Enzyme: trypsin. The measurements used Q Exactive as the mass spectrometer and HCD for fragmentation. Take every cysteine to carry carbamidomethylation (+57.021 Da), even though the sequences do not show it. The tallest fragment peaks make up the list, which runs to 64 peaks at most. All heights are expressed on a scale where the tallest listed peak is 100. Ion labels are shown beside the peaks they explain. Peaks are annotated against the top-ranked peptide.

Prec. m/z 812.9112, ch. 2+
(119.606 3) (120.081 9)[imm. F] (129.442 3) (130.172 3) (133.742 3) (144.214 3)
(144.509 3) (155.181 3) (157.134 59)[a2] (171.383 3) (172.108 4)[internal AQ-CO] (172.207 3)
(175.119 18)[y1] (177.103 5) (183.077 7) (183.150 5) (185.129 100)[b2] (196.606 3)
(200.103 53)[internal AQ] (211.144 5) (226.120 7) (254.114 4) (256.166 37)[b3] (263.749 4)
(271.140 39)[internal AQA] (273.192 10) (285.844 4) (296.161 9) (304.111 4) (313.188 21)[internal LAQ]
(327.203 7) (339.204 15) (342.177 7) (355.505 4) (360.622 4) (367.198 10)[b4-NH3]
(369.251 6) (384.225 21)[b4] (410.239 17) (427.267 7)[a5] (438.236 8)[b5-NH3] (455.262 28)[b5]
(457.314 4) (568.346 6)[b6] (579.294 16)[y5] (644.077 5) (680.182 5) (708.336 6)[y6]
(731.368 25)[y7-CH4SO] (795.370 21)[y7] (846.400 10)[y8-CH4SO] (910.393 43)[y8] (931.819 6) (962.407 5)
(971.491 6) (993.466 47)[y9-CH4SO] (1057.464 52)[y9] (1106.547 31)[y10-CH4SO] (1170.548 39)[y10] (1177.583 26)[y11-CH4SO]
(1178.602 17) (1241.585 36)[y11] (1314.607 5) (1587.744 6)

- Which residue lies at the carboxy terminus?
  R, arginine.

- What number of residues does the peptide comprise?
  Length: 15 residues.

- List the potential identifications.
  ALAQALFDSESAM[Oxidation]VR (confidence 0.99)

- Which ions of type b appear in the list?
  b2, b3, b4, b5 and b6.